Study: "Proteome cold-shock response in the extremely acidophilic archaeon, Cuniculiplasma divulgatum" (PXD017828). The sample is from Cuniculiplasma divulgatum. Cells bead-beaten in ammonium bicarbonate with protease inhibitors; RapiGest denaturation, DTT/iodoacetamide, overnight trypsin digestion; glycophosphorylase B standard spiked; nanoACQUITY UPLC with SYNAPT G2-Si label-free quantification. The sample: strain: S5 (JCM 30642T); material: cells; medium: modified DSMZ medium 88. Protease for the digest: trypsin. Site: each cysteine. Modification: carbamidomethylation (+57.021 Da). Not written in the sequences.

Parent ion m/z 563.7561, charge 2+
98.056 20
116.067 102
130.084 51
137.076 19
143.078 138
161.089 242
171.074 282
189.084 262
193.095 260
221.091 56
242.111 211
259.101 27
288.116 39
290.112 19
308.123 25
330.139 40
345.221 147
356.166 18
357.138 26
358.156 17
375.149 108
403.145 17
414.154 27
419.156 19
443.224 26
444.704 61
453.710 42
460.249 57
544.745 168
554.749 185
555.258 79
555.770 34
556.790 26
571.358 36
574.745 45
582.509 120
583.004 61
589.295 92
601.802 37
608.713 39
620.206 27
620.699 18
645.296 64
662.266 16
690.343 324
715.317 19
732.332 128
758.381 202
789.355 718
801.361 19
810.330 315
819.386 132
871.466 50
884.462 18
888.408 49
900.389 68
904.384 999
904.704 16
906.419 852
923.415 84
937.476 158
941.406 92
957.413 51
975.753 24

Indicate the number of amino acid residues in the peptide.
10 amino acid residues.

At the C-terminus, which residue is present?
Arginine (R).

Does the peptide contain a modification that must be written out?
No modifications to list.

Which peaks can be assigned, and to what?
345.22 -> y3+ +GLR; 460.25 -> y4+ +D; 589.30 -> y5+ +E; 690.34 -> y6+ +T; 819.39 -> y7+ +E; 906.42 -> y8+ +S; 453.71 -> y8++; 221.09 -> b2+ +GY; 308.12 -> b3+ +S; 443.22 -> y4-NH3+; 801.36 -> y7-H2O+; 888.41 -> y8-H2O+; 444.70 -> y8-H2O++; 290.11 -> b3-H2O+; 419.16 -> b4-H2O+; 193.10 -> a2+; 554.75 -> p-H2O++; 403.15 -> int. TEDG

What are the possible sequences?
GYSETEDGLR
Chance of being right: 99%

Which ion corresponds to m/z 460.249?
m/z 460.249 is identified as y4+, representing the last 4 residues (DGLR), charge 1+.